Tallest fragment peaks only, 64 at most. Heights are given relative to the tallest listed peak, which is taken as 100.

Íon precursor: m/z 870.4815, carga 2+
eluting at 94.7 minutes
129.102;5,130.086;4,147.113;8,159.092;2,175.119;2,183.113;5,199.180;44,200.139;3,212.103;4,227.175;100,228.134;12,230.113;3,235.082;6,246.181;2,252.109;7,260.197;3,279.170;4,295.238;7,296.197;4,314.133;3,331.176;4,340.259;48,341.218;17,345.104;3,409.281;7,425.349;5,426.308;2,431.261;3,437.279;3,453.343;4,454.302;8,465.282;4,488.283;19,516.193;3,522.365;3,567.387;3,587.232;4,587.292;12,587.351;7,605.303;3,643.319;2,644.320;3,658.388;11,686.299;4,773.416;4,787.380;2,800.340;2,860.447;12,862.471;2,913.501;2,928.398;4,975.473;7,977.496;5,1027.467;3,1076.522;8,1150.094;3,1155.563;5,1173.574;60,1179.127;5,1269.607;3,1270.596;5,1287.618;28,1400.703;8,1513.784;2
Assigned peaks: {"147.113": "y1", "246.181": "y2", "431.261": "y4", "488.283": "y5", "587.351": "y6", "658.388": "y7", "773.416": "y8", "860.447": "y9", "975.473": "y10", "1076.522": "y11", "1173.574": "y12", "587.292": "y12++", "1287.618": "y13", "1400.703": "y14", "1513.784": "y15", "227.175": "b2", "340.259": "b3", "453.343": "b4", "567.387": "b5", "129.102": "y1-H2O", "130.086": "y1-NH3", "1155.563": "y12-H2O", "1269.607": "y13-H2O", "1270.596": "y13-NH3", "199.180": "a2", "425.349": "a4", "200.139": "internal IN-CO", "212.103": "internal NP", "228.134": "internal IN", "314.133": "internal PTD", "341.218": "internal LIN", "454.302": "internal LLIN", "516.193": "internal PTDSD", "587.232": "internal PTDSDA"}
ID: ILLINPTDSDAVGNAVK (confident)
Modifications: none | Elemental formula: C76H130N20O26 | Backbone bonds with an ion: 14 of 16 | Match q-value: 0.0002 | Order not fixed by the main ion series: N14-A15

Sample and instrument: Proteins were digested with trypsin. These are HCD spectra acquired on Q Exactive HF.